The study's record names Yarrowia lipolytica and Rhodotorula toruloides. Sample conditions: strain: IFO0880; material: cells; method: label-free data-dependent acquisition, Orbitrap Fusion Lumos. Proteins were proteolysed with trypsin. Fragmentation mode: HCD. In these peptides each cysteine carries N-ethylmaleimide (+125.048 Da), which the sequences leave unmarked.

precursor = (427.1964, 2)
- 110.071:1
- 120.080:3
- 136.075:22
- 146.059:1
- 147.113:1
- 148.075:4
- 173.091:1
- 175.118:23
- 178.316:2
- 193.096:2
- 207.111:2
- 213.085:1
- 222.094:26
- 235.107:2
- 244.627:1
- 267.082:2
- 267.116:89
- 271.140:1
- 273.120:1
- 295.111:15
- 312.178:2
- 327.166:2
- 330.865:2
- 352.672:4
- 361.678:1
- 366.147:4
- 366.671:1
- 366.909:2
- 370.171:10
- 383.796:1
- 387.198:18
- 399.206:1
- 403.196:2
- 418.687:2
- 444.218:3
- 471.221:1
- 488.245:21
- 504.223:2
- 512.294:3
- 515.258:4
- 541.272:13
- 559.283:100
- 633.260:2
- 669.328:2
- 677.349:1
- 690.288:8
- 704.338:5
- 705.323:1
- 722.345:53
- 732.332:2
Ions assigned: y1 at 175.12; y3 at 387.20; y4 at 488.25; y4^2 at 244.63; y5 at 559.28; y6 at 722.35; y6^2 at 361.68; b2 at 295.11; b3 at 366.15; y2-NH3 at 273.12; y3-NH3 at 370.17; y4-NH3 at 471.22; y5-H2O at 541.27; y5-H2O^2 at 271.14; y6-H2O at 704.34; y6-NH3 at 705.32; y6-H2O^2 at 352.67; a2 at 267.12; precursor-NH3^2 at 418.69; internal AT at 173.09; internal YA-CO at 207.11; internal PD at 213.09; internal YA at 235.11; Imm-Y at 136.08
Proposed peptide: MYATPDR [0.99]
Mods: none; Formula: C36H56N10O12S; Monoisotopic mass: 852.3800 Da; Error: -2.0 ppm; Matched intensity: 83%; Backbone bonds with an ion: 5 of 6; Precursor neutral mass: 852.378 Da; Stretches of unproven order: P5-D6